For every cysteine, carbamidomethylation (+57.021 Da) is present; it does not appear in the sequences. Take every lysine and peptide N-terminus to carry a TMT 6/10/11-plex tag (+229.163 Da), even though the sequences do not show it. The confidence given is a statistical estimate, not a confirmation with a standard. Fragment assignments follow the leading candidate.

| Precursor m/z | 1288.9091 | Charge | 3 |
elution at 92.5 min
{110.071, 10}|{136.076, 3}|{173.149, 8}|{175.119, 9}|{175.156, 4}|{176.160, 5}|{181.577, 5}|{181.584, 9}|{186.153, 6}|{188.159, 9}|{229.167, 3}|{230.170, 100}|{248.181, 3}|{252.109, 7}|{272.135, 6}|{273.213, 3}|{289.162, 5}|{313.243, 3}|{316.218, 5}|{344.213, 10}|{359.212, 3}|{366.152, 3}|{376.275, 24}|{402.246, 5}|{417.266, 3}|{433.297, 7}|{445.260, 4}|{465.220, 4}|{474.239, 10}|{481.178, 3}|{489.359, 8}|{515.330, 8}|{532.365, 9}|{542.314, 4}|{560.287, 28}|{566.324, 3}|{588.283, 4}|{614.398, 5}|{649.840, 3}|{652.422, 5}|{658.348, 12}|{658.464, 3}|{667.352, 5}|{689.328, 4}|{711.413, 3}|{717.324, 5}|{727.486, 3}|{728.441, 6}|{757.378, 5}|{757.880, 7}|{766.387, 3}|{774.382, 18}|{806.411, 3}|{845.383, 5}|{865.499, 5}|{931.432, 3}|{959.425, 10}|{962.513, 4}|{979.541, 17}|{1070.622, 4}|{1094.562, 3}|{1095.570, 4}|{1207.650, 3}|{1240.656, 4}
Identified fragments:
mz,ion
175.119,y1
289.162,y2
402.246,y3
515.330,y4
614.398,y5
728.441,y6
865.499,y7
979.541,y8
1094.562,y9
1207.650,y10
344.213,b1
445.260,b2
560.287,b3
774.382,b5
566.324,b6²⁺
272.135,y2-NH3
711.413,y6-NH3
962.513,y8-NH3
658.348,b8-H3PO4²⁺
316.218,a1
417.266,a2
366.152,internal NHN
465.220,internal NHNV
481.178,internal DNHN
110.071,Imm-H
230.170,tag ion
1095.570,y9 M+1
ID: NTDVDKS[Phospho]DES[Phospho]PLS[Phospho]EQNAEIDNHNVLINR, probability 0.70

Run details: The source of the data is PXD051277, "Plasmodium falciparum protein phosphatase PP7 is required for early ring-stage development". Sample origin: Plasmodium falciparum 3D7. The sample: strain: 3D7 DiCre PP7-HA:loxP; material: schizonts (saponin-lysed parasite pellet); medium: RPMI 1640 with Albumax II in human erythrocytes; extract: SMOAC phosphopeptide enrichment, basic reversed-phase fractionation; tmt channels: vehicle (DMSO) vs rapamycin-induced PP7 disruption, 5 each; fraction: fraction 4. Enzymatic digestion was performed using trypsin. MS/MS on Orbitrap Eclipse, fragmentation by HCD.